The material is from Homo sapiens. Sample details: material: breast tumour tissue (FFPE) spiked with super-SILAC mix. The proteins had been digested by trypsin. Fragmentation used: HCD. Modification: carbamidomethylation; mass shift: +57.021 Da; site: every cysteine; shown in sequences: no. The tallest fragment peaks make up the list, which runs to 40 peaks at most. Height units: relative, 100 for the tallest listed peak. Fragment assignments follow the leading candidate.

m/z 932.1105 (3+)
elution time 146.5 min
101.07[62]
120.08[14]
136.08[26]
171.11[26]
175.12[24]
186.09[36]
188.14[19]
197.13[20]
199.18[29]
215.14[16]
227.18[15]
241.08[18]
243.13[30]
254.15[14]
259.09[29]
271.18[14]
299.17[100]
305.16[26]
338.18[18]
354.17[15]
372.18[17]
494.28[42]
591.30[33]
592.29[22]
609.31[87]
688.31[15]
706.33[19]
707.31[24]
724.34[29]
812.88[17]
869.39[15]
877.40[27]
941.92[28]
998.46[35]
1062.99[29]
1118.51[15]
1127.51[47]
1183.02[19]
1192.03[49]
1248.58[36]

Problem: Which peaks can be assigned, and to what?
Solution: Q immonium (101.07), Y immonium (136.08), b2 (171.11), y1 (175.12), internal GQ (186.09), internal LL-28 (199.18), internal LE-28 (215.14), internal LL (227.18), internal EE-18 (241.08), internal LE (243.13), internal EE (259.09), a3 (271.18), b3 (299.17), y4^2 (305.16), y2 (338.18), internal LEE-18 (354.17), internal LEE (372.18), y3 (494.28), y4-18 (591.30), y4-17 (592.29), y4 (609.31), y5-18 (706.33), y5-17 (707.31), y5 (724.34), y13^2 (812.88), y14^2 (877.40), y15^2 (941.92), y16^2 (998.46), y17^2 (1062.99), y18-18^2 (1118.51), y18^2 (1127.51), y19-18^2 (1183.02), y19^2 (1192.03), y20^2 (1248.58)

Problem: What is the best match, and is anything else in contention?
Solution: LGQLEEELEEEQSNSELLN[Deamidated]DRYR (very strong, 98%)

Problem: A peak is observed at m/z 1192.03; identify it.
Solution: m/z 1192.03 corresponds to y19^2, i.e. the last 19 residues (EEELEEEQSNSELLNDRYR), charge 2+.

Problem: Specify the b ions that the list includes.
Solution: b2 and b3.